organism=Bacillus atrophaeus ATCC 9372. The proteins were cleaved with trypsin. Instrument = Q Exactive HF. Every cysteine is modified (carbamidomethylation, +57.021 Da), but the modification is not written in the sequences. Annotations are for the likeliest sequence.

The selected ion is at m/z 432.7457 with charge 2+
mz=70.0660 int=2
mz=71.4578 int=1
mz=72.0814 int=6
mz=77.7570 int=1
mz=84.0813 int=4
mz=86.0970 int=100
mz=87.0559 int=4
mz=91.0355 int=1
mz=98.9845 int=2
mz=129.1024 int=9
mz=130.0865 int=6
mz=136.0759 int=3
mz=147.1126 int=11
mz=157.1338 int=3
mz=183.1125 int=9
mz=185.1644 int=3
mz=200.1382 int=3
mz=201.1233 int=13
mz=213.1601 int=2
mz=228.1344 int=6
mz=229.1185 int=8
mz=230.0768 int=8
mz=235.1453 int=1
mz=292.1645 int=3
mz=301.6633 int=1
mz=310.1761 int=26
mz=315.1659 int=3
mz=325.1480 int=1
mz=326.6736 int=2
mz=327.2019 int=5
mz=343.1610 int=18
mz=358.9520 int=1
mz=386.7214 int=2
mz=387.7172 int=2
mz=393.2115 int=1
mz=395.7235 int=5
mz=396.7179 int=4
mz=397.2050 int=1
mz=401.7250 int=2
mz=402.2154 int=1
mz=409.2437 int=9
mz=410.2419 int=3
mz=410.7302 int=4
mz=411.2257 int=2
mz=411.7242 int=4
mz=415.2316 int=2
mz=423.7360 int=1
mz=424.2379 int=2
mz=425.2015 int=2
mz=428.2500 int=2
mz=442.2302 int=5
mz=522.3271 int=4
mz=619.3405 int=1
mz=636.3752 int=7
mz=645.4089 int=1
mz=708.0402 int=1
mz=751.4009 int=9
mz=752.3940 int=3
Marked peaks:
  72.0814 V immonium
  84.0813 K-17 immonium
  86.0970 L/I immonium
  87.0559 N immonium
  129.1024 y1-18
  130.0865 y1-17
  136.0759 Y immonium
  147.1126 y1
  185.1644 internal LV-28
  200.1382 internal NL-28
  201.1233 a2
  213.1601 internal LV
  228.1344 internal NL
  229.1185 b2
  230.0768 internal DN
  292.1645 y2-18
  310.1761 y2
  315.1659 a3
  325.1480 b3-18
  327.2019 internal NLV
  343.1610 b3
  409.2437 y3
  423.7360 p-18^2
  442.2302 internal DNLV
  522.3271 y4
  619.3405 y5-17
  636.3752 y5
  751.4009 y6
Best hit: LDNLVYK
Estimated confidence: 99%
Protein match: Small ribosomal subunit protein uS4 (rpsD, A0ABM5LZZ5)
Protein positions: 94-100
Stretches of unproven order: none